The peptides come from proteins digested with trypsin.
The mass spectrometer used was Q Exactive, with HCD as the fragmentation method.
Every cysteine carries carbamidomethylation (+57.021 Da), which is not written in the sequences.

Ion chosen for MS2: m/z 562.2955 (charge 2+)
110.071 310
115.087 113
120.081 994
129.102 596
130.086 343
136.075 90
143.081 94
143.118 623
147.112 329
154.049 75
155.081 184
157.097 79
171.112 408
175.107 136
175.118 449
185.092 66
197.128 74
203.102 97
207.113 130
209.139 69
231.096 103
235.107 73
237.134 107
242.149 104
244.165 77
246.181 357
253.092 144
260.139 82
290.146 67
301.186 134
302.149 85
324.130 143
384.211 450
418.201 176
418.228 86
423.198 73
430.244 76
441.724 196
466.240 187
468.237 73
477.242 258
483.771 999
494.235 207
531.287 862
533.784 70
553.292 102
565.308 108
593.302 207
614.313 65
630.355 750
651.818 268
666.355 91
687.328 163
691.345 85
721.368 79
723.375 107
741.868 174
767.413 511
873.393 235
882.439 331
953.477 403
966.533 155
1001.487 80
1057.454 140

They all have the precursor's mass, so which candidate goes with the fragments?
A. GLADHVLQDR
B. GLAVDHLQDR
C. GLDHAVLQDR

A fits best. Number of matched b and y ions: 16 for A, 12 for B and 12 for C.

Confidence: 99%
Annotated peaks:
- y1 +R, 175.118
- y2 +D, 290.146
- y3 +Q, 418.201
- y4 +L, 531.287
- y5 +V, 630.355
- y6 +H, 767.413
- y6 2+, 384.211
- y7 +D, 882.439
- y7 2+, 441.724
- y8 +A, 953.477
- y8 2+, 477.242
- y9 2+ +L, 533.784
- b2 +GL, 171.112
- b3 +A, 242.149
- b5 +DH, 494.235
- b6 +V, 593.302
- y8-H2O 2+, 468.237
- a2, 143.118
- a5, 466.240
- a6, 565.308
- p-H2O 2+, 553.292
- int HV-CO, 209.139
- int HV, 237.134
- int DH, 253.092
- int ADH, 324.130
- int ADHV, 423.198
- Imm-H, 110.071